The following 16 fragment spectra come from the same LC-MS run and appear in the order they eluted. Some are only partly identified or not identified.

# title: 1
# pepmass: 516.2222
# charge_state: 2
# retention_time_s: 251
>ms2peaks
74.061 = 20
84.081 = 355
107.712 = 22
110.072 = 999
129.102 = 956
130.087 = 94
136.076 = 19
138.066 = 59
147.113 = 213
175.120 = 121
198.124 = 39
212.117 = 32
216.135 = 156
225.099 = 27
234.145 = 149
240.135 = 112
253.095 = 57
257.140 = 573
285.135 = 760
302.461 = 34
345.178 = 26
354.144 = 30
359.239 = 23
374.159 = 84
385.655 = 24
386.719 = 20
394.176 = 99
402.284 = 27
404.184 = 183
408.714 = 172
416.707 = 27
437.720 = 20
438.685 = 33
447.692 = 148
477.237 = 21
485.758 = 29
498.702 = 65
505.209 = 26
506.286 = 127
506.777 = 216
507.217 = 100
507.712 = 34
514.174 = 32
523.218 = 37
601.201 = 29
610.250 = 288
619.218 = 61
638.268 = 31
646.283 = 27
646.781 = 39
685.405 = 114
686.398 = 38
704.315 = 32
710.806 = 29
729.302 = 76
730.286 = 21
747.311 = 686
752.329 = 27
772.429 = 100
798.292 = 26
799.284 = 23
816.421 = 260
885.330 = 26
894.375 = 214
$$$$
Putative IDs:
1. HFHSEC[Carbamidomethyl]SK [almost certain, 99%]
Peak identities:
- 84.081: K-NH3 immonium
- 110.072: H immonium
- 129.102: y1-H2O
- 130.087: y1-NH3
- 147.113: y1
- 216.135: y2-H2O
- 225.099: HS internal
- 234.145: y2
- 257.140: a2
- 285.135: b2
- 374.159: y6++
- 394.176: y3
- 404.184: b3-H2O
- 438.685: y7-H2O++
- 447.692: y7++
- 505.209: y4-H2O
- 507.217: parent-H2O++
- 507.712: parent-NH3++
- 514.174: HSEC[Carbamidomethyl] internal
- 523.218: y4
- 610.250: y5
- 638.268: b5
- 729.302: y6-H2O
- 730.286: y6-NH3
- 747.311: y6
- 798.292: b6
- 885.330: b7
- 894.375: y7

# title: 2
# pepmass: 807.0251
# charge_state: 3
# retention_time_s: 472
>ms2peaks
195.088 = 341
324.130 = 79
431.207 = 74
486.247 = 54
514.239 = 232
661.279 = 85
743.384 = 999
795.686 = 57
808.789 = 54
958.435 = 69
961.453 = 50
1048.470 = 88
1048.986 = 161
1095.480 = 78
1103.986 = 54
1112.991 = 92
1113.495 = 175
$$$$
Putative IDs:
1. GHESSSASIHTETHSSSSTSTSSK [about even, 60%]
Peak identities:
- 195.088: b2
- 324.130: b3
- 958.435: y10
- 1048.470: y21++
- 1095.480: y11
- 1103.986: y22-H2O++
- 1112.991: y22++
- 1113.495: y22++ isotope

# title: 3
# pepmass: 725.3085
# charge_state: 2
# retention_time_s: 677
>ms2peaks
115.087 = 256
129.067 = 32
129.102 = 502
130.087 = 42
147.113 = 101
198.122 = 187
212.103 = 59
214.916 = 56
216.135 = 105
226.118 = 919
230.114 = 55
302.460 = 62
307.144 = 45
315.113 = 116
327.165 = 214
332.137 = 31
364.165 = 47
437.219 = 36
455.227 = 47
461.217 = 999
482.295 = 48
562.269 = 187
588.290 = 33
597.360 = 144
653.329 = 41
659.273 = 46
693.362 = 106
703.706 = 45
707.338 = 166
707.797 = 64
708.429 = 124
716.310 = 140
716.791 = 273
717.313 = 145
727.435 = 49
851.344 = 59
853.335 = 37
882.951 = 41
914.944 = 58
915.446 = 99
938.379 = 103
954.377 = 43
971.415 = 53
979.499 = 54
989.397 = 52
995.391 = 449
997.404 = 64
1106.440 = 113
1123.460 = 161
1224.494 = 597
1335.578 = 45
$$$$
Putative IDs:
1. PQTQGSC[Carbamidomethyl]ETPGC[Carbamidomethyl]K [almost certain, 99%]
Peak identities:
- 129.102: y1-H2O
- 130.087: y1-NH3
- 147.113: y1
- 198.122: a2
- 212.103: QT-H2O internal
- 226.118: b2
- 230.114: QT internal
- 307.144: y2
- 315.113: PGC[Carbamidomethyl] internal
- 327.165: b3
- 364.165: y3
- 437.219: b4-H2O
- 455.227: b4
- 461.217: y4
- 562.269: y5
- 716.310: parent-H2O++
- 716.791: parent-NH3++
- 851.344: y7
- 938.379: y8
- 989.397: b9
- 995.391: y9
- 1106.440: y10-NH3
- 1123.460: y10
- 1224.494: y11

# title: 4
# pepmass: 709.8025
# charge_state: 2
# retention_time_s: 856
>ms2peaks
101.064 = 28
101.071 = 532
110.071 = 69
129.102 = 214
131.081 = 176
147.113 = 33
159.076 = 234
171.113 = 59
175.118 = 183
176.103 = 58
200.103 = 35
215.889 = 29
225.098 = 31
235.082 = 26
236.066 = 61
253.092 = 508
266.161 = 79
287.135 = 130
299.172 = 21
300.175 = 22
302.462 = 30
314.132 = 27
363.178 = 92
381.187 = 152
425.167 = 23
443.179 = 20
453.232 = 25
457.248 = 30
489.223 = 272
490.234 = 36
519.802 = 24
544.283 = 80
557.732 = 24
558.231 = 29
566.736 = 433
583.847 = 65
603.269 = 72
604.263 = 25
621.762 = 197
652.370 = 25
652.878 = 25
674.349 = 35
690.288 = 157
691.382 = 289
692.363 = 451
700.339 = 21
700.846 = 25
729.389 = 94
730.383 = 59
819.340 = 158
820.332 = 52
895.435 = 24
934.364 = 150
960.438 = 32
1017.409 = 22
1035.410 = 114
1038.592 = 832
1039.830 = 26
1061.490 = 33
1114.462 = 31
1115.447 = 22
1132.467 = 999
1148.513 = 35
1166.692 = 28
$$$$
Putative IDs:
1. SAQPTDESNPC[Carbamidomethyl]GR [almost certain, 99%]
Peak identities:
- 101.071: Q immonium
- 131.081: a2
- 159.076: b2
- 175.118: y1
- 200.103: AQ internal
- 287.135: b3
- 314.132: PTD internal
- 443.179: PTDE internal
- 489.223: y4
- 557.732: y10-H2O++
- 558.231: y10-H2O++ isotope
- 566.736: y10++
- 603.269: y5
- 621.762: y11-H2O++
- 819.340: y7
- 934.364: y8
- 1017.409: y9-H2O
- 1035.410: y9
- 1114.462: y10-H2O
- 1115.447: y10-NH3
- 1132.467: y10

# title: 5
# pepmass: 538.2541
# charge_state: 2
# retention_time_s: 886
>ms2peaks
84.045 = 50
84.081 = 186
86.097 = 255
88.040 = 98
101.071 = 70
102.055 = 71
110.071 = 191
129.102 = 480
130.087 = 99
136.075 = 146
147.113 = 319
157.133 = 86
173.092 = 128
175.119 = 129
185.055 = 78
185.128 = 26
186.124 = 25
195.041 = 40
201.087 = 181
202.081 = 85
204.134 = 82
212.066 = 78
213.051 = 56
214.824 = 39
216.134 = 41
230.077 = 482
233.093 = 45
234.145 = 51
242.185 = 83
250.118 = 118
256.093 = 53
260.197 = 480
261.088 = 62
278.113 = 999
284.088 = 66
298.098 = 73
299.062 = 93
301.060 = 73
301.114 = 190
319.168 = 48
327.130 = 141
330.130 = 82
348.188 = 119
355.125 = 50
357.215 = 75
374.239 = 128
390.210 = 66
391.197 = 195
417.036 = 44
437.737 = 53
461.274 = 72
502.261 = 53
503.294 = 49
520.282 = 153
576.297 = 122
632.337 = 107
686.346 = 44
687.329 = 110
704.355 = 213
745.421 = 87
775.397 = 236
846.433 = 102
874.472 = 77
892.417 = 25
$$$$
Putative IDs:
1. DNAAQDINSK [almost certain, 99%]
Peak identities:
- 84.045: Q-NH3 immonium
- 84.081: K-NH3 immonium
- 86.097: L/I immonium
- 88.040: a1
- 101.071: Q immonium
- 129.102: y1-H2O
- 130.087: y1-NH3
- 147.113: y1
- 202.081: a2
- 212.066: b2-H2O
- 213.051: b2-NH3
- 216.134: y2-H2O
- 230.077: b2
- 234.145: y2
- 284.088: b3-NH3
- 301.114: b3
- 348.188: y3
- 355.125: b4-NH3
- 461.274: y4
- 576.297: y5
- 686.346: y6-H2O
- 687.329: y6-NH3
- 704.355: y6
- 775.397: y7
- 846.433: y8

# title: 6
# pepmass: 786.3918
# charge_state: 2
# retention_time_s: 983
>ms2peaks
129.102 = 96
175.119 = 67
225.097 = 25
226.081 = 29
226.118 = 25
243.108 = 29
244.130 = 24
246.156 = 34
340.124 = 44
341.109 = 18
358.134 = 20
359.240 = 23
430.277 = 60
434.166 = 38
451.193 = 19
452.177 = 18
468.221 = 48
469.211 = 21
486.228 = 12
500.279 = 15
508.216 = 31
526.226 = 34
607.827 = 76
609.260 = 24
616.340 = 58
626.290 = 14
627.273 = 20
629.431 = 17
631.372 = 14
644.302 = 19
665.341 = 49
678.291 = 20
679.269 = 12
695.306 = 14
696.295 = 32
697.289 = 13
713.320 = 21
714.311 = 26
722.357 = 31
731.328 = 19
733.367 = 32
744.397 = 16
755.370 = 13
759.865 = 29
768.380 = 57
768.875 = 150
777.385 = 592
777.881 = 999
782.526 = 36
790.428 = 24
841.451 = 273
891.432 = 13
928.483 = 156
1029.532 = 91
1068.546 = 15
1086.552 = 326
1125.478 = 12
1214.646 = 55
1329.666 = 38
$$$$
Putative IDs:
1. QNDKGTSPQGEALAR [almost certain, 99%]
Peak identities:
- 175.119: y1
- 225.097: b2-H2O
- 226.081: b2-NH3
- 226.118: PQ internal
- 243.108: b2
- 244.130: DK internal
- 246.156: y2
- 340.124: b3-H2O
- 341.109: b3-NH3
- 358.134: b3
- 359.240: y3
- 430.277: y4
- 468.221: b4-H2O
- 486.228: b4
- 526.226: b5-NH3
- 607.827: y12++
- 616.340: y6
- 626.290: b6-H2O
- 627.273: b6-NH3
- 644.302: b6
- 665.341: y13++
- 713.320: b7-H2O
- 714.311: b7-NH3
- 722.357: y14++
- 731.328: b7
- 744.397: y7
- 777.385: parent-H2O++
- 777.881: parent-NH3++
- 841.451: y8
- 928.483: y9
- 1029.532: y10
- 1068.546: y11-H2O
- 1086.552: y11
- 1125.478: b11-NH3
- 1214.646: y12
- 1329.666: y13

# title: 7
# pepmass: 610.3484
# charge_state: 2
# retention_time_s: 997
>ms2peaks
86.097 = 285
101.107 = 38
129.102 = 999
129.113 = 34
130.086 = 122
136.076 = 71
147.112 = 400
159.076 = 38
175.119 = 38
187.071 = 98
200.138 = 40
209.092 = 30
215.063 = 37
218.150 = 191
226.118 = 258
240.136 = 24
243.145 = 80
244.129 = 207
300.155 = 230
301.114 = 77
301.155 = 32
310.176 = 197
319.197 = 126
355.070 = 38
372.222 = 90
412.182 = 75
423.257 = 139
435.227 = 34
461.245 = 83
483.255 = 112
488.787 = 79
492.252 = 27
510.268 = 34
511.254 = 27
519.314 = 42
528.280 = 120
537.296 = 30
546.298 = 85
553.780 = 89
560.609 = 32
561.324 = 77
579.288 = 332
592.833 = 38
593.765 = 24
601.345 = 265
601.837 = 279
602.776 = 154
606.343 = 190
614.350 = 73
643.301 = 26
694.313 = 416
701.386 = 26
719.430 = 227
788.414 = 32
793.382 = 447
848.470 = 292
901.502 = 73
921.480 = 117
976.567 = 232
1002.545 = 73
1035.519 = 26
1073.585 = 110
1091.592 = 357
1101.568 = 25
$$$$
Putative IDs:
1. KDKELSSLTAK [almost certain, 99%]
Peak identities:
- 86.097: L/I immonium
- 101.107: a1
- 129.102: y1-H2O
- 130.086: y1-NH3
- 147.112: y1
- 200.138: y2-H2O
- 218.150: y2
- 226.118: b2-H2O
- 244.129: b2
- 319.197: y3
- 372.222: b3
- 483.255: b4-H2O
- 488.787: y9++
- 519.314: y5
- 537.296: b10++
- 546.298: y10++
- 601.345: parent-H2O++
- 601.837: parent-NH3++
- 606.343: y6
- 614.350: b5
- 701.386: b6
- 719.430: y7
- 788.414: b7
- 848.470: y8
- 901.502: b8
- 976.567: y9
- 1002.545: b9
- 1073.585: b10
- 1091.592: y10
Probable second peptide in the scan: DANKVDSGPYR (2+), giving y1 175.119, b2 187.071, b3 301.114, y4 492.252, b5 528.280, y5 579.288, b6 643.301, y6 694.313, y7 793.382, y8 921.480, y9 1035.519

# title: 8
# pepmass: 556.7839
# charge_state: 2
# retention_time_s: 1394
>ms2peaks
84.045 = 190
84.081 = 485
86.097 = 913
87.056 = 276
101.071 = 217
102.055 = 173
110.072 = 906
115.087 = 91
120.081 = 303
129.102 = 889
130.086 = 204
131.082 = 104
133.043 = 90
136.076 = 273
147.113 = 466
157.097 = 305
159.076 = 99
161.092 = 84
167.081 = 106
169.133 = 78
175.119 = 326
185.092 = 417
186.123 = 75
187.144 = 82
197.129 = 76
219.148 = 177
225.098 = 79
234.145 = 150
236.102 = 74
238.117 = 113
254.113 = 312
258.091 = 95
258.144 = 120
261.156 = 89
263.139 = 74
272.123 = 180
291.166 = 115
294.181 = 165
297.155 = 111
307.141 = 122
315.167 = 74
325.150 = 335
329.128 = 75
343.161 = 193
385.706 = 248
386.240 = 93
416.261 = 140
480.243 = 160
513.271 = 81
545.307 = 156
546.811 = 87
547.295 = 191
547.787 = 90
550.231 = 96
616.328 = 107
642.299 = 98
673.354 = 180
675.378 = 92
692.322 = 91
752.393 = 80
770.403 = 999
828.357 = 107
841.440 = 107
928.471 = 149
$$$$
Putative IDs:
1. SPSAPGPIDSGK [almost certain, 99%]
Peak identities:
- 84.081: K-NH3 immonium
- 86.097: L/I immonium
- 129.102: y1-H2O
- 130.086: y1-NH3
- 131.082: SA-CO internal
- 147.113: y1
- 157.097: a2
- 159.076: SA internal
- 167.081: b2-H2O
- 185.092: b2
- 186.123: y2-H2O
- 254.113: b3-H2O
- 272.123: b3
- 291.166: y3
- 315.167: a4
- 325.150: b4-H2O
- 343.161: b4
- 385.706: y8++
- 480.243: PGPID internal
- 513.271: y11++
- 616.328: y6
- 673.354: y7
- 752.393: y8-H2O
- 770.403: y8
- 841.440: y9
- 928.471: y10

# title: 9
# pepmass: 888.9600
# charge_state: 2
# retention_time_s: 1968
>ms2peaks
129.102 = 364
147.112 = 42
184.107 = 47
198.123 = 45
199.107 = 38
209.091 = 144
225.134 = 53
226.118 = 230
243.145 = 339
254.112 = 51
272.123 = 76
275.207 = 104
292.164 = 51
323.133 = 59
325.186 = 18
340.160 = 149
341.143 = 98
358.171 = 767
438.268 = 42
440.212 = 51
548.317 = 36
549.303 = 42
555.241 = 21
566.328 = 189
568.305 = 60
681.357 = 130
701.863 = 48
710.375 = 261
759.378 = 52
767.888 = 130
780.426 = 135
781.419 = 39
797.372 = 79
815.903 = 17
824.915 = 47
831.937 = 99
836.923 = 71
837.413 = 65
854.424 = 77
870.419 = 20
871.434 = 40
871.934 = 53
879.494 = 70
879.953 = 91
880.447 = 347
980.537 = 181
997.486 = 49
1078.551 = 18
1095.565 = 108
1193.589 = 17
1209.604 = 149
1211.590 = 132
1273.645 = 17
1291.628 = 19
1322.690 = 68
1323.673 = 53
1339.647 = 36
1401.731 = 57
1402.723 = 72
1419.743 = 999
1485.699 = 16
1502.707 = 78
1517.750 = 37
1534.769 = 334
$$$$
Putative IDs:
1. NKDPLNDTVVDQYKK [almost certain, 99%]
Peak identities:
- 129.102: y1-H2O
- 147.112: y1
- 225.134: b2-H2O
- 226.118: b2-NH3
- 243.145: b2
- 275.207: y2
- 292.164: YK internal
- 325.186: PLN internal
- 340.160: b3-H2O
- 341.143: b3-NH3
- 358.171: b3
- 438.268: y3
- 440.212: DPLN internal
- 548.317: y4-H2O
- 549.303: y4-NH3
- 566.328: y4
- 568.305: b5
- 681.357: y5
- 701.863: y12-NH3++
- 710.375: y12++
- 759.378: y13-NH3++
- 767.888: y13++
- 780.426: y6
- 797.372: b7
- 815.903: b14++
- 831.937: y14++
- 879.494: y7
- 879.953: parent-H2O++
- 880.447: parent-NH3++
- 980.537: y8
- 997.486: b9
- 1078.551: b10-H2O
- 1095.565: y9
- 1209.604: y10
- 1211.590: b11
- 1322.690: y11
- 1339.647: b12
- 1401.731: y12-H2O
- 1402.723: y12-NH3
- 1419.743: y12
- 1502.707: b13
- 1517.750: y13-NH3
- 1534.769: y13

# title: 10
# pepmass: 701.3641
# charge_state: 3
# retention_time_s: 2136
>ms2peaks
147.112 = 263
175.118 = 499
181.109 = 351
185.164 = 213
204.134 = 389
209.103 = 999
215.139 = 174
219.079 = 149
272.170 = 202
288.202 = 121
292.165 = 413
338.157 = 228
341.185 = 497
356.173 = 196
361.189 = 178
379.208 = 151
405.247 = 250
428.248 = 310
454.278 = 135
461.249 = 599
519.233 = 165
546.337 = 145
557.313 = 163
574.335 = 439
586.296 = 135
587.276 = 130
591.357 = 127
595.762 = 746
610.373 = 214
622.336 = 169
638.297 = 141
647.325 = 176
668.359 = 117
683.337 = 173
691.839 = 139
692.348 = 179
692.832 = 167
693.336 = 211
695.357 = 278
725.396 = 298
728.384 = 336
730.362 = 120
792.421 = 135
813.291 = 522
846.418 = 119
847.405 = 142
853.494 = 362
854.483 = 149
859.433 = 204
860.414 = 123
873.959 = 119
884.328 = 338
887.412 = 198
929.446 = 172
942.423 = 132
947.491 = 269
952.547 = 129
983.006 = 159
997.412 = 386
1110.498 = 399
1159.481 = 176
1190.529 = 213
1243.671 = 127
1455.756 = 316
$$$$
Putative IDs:
1. HAFYKPDGSFVKDGVIHGK [almost certain, 99%]
Peak identities:
- 147.112: y1
- 181.109: a2
- 204.134: y2
- 209.103: b2
- 338.157: b3-H2O
- 356.173: b3
- 454.278: y4
- 519.233: b4
- 610.373: y6
- 622.336: y12++
- 647.325: b5
- 695.357: parent-H2O+++
- 725.396: y7
- 728.384: y14++
- 792.421: y15++
- 853.494: y8
- 873.959: y16++
- 947.491: y17++
- 952.547: y9
- 983.006: y18++
- 1243.671: y12
- 1455.756: y14

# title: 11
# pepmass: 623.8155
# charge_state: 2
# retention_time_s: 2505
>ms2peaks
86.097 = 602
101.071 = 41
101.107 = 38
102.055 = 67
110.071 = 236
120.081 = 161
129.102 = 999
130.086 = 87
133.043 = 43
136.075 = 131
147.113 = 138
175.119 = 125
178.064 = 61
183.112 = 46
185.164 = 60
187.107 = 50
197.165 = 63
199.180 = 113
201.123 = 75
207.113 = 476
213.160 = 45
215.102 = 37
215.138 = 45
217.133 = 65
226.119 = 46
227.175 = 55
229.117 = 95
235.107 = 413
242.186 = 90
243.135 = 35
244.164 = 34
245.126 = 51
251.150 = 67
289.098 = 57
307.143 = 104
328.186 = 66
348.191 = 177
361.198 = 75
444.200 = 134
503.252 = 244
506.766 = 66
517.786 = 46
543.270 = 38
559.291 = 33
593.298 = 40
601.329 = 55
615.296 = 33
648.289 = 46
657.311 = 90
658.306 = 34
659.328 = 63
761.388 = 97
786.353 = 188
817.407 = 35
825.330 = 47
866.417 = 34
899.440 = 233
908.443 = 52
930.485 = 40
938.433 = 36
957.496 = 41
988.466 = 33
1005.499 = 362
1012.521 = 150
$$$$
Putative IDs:
1. SFLLENVHC[Carbamidomethyl]K [almost certain, 99%]
Peak identities:
- 86.097: L/I immonium
- 101.107: K immonium
- 102.055: E immonium
- 110.071: H immonium
- 120.081: F immonium
- 129.102: y1-H2O
- 130.086: y1-NH3
- 133.043: C(cam) immonium
- 147.113: y1
- 199.180: LL-CO internal
- 207.113: a2
- 215.138: LE-CO internal
- 227.175: LL internal
- 235.107: b2
- 243.135: LE internal
- 307.143: y2
- 348.191: b3
- 444.200: y3
- 506.766: y8++
- 543.270: y4
- 615.296: parent-NH3++
- 657.311: y5
- 786.353: y6
- 899.440: y7
- 1012.521: y8

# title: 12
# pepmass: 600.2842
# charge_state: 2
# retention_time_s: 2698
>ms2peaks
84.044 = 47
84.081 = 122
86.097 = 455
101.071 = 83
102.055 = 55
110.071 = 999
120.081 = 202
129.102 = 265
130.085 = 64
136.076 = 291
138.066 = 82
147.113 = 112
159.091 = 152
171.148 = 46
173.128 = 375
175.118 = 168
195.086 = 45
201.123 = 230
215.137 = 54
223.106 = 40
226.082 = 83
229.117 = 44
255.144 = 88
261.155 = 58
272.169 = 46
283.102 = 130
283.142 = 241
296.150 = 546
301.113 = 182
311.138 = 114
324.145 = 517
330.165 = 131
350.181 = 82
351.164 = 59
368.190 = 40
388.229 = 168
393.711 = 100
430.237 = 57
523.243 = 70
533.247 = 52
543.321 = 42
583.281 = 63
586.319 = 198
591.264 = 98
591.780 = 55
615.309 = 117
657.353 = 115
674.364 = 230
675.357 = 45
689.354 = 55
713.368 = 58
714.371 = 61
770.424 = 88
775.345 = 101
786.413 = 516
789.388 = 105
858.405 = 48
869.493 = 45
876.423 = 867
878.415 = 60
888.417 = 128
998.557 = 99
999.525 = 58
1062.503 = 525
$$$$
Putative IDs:
1. HWSDMLASPR [almost certain, 99%]
Peak identities:
- 86.097: L/I immonium
- 110.071: H immonium
- 159.091: W immonium
- 175.118: y1
- 255.144: y2-NH3
- 272.169: y2
- 296.150: a2
- 324.145: b2
- 430.237: y4
- 523.243: y9-NH3++
- 543.321: y5
- 674.364: y6
- 789.388: y7
- 858.405: y8-H2O
- 876.423: y8
- 1062.503: y9

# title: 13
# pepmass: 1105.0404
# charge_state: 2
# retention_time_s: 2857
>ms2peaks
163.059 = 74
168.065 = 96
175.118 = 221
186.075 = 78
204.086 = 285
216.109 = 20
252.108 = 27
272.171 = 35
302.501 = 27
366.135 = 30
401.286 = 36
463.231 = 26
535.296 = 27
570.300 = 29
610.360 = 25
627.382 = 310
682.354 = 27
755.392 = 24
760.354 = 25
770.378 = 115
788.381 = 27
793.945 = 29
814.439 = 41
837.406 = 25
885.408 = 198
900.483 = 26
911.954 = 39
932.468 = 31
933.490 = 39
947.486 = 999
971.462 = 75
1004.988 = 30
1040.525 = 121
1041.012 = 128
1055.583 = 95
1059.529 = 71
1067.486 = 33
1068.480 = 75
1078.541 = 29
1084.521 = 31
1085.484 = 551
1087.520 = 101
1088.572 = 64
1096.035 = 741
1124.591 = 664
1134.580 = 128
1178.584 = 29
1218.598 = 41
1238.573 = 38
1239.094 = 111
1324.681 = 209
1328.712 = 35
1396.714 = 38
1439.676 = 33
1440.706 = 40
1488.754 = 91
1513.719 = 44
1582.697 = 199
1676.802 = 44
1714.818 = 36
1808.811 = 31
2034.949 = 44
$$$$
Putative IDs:
1. EADGQLRDAEPPSSEPEIIR [highly likely, 90%]
Peak identities:
- 175.118: y1
- 401.286: y3
- 610.360: y5-NH3
- 627.382: y5
- 770.378: b7
- 885.408: b8
- 947.486: y17++
- 1004.988: y18++
- 1040.525: y19++
- 1067.486: b10-H2O
- 1085.484: b10
- 1096.035: parent-H2O++
- 1124.591: y10
- 1324.681: y12
- 1582.697: b15
- 1808.811: b17
- 2034.949: b19

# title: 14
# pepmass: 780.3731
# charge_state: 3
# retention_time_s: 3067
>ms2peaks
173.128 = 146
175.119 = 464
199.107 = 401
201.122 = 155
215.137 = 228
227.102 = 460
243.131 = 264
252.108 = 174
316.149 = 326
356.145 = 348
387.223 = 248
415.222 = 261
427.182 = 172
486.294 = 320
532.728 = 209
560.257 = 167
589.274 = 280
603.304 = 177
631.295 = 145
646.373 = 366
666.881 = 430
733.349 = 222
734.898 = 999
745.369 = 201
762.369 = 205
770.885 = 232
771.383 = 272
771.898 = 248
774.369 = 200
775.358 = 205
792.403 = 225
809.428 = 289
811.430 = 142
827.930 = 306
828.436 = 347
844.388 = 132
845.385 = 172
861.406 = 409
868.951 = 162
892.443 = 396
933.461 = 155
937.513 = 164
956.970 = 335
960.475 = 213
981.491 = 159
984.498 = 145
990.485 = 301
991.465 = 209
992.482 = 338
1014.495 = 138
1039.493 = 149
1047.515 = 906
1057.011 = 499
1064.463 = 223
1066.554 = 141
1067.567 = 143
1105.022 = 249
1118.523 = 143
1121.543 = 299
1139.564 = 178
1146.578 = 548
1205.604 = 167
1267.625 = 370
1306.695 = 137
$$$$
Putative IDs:
1. PEEAEEADGPAAEEIYPPIRR [highly likely, 90%]
Peak identities:
- 175.119: y1
- 199.107: a2
- 227.102: b2
- 356.145: b3
- 427.182: b4
- 734.898: y13++
- 774.369: parent-H2O+++
- 792.403: y14++
- 827.930: y15++
- 828.436: y15++ isotope
- 892.443: y16++
- 956.970: y17++
- 992.482: y18++
- 1057.011: y19++
- 1121.543: y20++
Probable second peptide in the scan: LSDVVSVQSC[Carbamidomethyl]PEIK (2+), giving b2 201.122, b3 316.149, y4 486.294, y6 733.349, y7 861.406, y8 960.475, y9 1047.515, y10 1146.578

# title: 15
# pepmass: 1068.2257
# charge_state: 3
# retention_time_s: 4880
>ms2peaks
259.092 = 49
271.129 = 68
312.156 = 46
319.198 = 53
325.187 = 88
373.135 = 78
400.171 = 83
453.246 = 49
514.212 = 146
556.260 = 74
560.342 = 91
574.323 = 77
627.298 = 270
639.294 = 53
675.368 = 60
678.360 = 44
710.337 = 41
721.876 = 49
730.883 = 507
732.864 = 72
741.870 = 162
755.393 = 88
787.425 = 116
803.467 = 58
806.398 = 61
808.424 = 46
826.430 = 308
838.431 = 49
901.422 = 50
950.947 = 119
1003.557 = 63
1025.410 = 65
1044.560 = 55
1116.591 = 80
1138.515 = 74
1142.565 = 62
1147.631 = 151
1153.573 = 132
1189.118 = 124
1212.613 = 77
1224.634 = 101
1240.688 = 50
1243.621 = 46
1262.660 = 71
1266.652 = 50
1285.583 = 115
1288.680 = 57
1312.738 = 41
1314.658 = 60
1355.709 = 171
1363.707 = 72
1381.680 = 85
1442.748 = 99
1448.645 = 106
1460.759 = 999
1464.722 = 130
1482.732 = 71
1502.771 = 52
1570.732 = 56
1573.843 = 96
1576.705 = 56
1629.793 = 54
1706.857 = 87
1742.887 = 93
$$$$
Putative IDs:
1. [Acetyl]-VEENLKAPTELDTFLPTDGSSLKDGALTAK [highly likely, 90%]
Peak identities:
- 259.092: EE internal
- 271.129: b2
- 319.198: y3
- 373.135: EEN internal
- 400.171: b3
- 514.212: b4
- 556.260: PTELD internal
- 560.342: y6
- 574.323: y12++
- 627.298: b5
- 675.368: y7
- 721.876: y15-H2O++
- 730.883: y15++
- 732.864: b13-H2O++
- 741.870: b13++
- 755.393: b6
- 787.425: y16++
- 803.467: y8
- 806.398: b14-H2O++
- 808.424: b7-H2O
- 826.430: b7
- 1147.631: y12
- 1153.573: b10
- 1189.118: y23++
- 1224.634: y24++
- 1262.660: y13
- 1266.652: b11
- 1288.680: y25++
- 1363.707: y14
- 1381.680: b12
- 1460.759: y15
- 1464.722: b13-H2O
- 1482.732: b13
- 1573.843: y16
- 1629.793: b14
- 1742.887: b15
Probable second peptide in the scan: ATISNMC[Carbamidomethyl]PEYGATVGFFPVDQQSLHYLR (3+), giving y8 1044.560, y11 1355.709, y12 1502.771, y14 1706.857

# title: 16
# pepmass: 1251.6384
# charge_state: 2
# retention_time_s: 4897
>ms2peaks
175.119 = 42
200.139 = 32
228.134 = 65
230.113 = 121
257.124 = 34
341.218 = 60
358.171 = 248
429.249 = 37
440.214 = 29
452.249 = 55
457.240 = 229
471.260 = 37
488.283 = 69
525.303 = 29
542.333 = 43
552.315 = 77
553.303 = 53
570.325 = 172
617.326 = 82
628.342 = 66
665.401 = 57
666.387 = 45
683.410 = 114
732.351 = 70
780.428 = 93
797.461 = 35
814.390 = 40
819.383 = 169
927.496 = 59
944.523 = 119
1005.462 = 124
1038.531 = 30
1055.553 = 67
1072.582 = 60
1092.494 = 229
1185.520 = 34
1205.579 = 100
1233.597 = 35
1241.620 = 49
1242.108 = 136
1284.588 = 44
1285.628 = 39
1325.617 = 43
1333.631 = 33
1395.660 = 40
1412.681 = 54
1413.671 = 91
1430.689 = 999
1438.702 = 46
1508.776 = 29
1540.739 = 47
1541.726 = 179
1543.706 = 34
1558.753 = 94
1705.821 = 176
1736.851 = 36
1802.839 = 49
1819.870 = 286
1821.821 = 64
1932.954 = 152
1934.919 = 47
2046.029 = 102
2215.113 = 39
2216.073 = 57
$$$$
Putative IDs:
1. TQQVLLNFQPQLSWSDENQVK [almost certain, 99%]
Peak identities:
- 200.139: QV-CO internal
- 228.134: QV internal
- 230.113: b2
- 257.124: QQ internal
- 341.218: QVL internal
- 358.171: b3
- 429.249: a4
- 440.214: b4-NH3
- 457.240: b4
- 471.260: y4-NH3
- 488.283: y4
- 542.333: a5
- 552.315: b5-H2O
- 553.303: b5-NH3
- 570.325: b5
- 617.326: y5
- 665.401: b6-H2O
- 666.387: b6-NH3
- 683.410: b6
- 732.351: y6
- 780.428: b7-NH3
- 797.461: b7
- 819.383: y7
- 927.496: b8-NH3
- 944.523: b8
- 1005.462: y8
- 1055.553: b9-NH3
- 1072.582: b9
- 1092.494: y9
- 1205.579: y10
- 1333.631: y11
- 1412.681: y12-H2O
- 1413.671: y12-NH3
- 1430.689: y12
- 1540.739: y13-H2O
- 1541.726: y13-NH3
- 1558.753: y13
- 1705.821: y14
- 1802.839: y15-NH3
- 1819.870: y15
- 1932.954: y16
- 2046.029: y17

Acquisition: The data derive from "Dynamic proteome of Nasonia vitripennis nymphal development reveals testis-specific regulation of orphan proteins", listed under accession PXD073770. Material from Nasonia vitripennis was analysed. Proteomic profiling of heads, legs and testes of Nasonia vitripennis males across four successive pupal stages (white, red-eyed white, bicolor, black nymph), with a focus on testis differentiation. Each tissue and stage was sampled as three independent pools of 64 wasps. Enzymatic digestion was performed using trypsin. Spectra from Q Exactive HF.